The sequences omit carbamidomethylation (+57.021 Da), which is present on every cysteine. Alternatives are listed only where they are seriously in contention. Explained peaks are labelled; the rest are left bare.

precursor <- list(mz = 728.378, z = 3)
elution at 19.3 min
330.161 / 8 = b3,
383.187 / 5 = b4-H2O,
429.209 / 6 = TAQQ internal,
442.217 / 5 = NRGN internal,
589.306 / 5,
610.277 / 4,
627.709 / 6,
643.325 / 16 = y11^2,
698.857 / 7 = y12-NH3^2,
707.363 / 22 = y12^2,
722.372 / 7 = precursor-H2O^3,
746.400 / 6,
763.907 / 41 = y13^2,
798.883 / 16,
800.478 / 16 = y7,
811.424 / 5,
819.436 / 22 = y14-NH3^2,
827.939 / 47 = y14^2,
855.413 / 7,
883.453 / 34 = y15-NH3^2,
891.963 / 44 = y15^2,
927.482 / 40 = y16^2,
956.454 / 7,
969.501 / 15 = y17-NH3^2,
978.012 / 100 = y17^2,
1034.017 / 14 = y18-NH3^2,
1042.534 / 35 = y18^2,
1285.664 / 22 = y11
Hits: {"VETAQQLQNQQDNRGNIVK": "secure, 99%"}
PTMs: none; Matched intensity: 90%; Bonds covered: 9 of 18; Protein's organism: Arabidopsis thaliana; Neutral mass: 2182.112 Da

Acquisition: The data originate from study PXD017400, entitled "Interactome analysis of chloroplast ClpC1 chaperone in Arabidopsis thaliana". Sample origin: Arabidopsis thaliana. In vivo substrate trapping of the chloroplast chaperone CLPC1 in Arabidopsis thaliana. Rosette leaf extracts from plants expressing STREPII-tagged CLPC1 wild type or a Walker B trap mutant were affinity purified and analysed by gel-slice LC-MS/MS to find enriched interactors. Sample details: material: rosette leaf, StrepTactin affinity eluate. Digestion was done with trypsin. Instrument of acquisition: Q Exactive.